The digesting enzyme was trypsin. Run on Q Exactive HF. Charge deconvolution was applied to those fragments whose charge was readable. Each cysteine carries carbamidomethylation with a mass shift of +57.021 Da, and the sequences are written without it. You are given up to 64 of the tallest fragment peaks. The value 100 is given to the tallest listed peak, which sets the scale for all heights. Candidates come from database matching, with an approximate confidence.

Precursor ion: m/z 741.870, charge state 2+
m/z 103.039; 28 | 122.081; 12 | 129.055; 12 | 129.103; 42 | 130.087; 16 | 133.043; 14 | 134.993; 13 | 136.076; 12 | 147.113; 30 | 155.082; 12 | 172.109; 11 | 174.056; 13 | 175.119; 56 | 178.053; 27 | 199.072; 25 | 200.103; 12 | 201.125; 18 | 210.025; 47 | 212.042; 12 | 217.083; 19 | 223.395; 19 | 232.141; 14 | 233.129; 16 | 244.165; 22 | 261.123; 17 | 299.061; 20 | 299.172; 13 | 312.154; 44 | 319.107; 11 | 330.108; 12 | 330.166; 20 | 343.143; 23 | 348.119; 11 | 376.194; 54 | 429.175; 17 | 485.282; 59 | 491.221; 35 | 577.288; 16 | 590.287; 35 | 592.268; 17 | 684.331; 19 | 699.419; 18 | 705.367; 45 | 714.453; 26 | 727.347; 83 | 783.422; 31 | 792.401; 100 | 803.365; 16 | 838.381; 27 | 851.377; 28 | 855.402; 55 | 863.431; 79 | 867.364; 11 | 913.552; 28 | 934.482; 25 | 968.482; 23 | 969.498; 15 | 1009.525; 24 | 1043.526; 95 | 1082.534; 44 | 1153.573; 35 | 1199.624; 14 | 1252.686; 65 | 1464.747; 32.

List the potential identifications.
ESIANLQHVDSNR - 0.99

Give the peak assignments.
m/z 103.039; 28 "n/a" | 122.081; 12 "n/a" | 129.055; 12 "n/a" | 129.103; 42 "n/a" | 130.087; 16 "n/a" | 133.043; 14 "n/a" | 134.993; 13 "n/a" | 136.076; 12 "n/a" | 147.113; 30 "n/a" | 155.082; 12 "n/a" | 172.109; 11 "n/a" | 174.056; 13 "n/a" | 175.119; 56 "y1" | 178.053; 27 "n/a" | 199.072; 25 "b2-18" | 200.103; 12 "n/a" | 201.125; 18 "n/a" | 210.025; 47 "n/a" | 212.042; 12 "n/a" | 217.083; 19 "b2" | 223.395; 19 "n/a" | 232.141; 14 "n/a" | 233.129; 16 "n/a" | 244.165; 22 "n/a" | 261.123; 17 "n/a" | 299.061; 20 "n/a" | 299.172; 13 "IAN internal" | 312.154; 44 "b3-18" | 319.107; 11 "n/a" | 330.108; 12 "n/a" | 330.166; 20 "b3" | 343.143; 23 "n/a" | 348.119; 11 "n/a" | 376.194; 54 "y3" | 429.175; 17 "n/a" | 485.282; 59 "n/a" | 491.221; 35 "y4" | 577.288; 16 "y10^2+" | 590.287; 35 "y5" | 592.268; 17 "n/a" | 684.331; 19 "n/a" | 699.419; 18 "n/a" | 705.367; 45 "n/a" | 714.453; 26 "n/a" | 727.347; 83 "y6" | 783.422; 31 "n/a" | 792.401; 100 "n/a" | 803.365; 16 "n/a" | 838.381; 27 "y7-17" | 851.377; 28 "n/a" | 855.402; 55 "y7" | 863.431; 79 "n/a" | 867.364; 11 "n/a" | 913.552; 28 "n/a" | 934.482; 25 "n/a" | 968.482; 23 "y8" | 969.498; 15 "n/a" | 1009.525; 24 "n/a" | 1043.526; 95 "n/a" | 1082.534; 44 "y9" | 1153.573; 35 "y10" | 1199.624; 14 "n/a" | 1252.686; 65 "n/a" | 1464.747; 32 "n/a".

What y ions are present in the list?
y1, y3, y4, y5, y6, y7, y8, y9 and y10.

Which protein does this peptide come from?
Nonsense-mediated mRNA decay protein 5 (NMD5, P46970, Saccharomyces cerevisiae), residues 1014 to 1026.

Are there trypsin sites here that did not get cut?
Missed cleavages: none.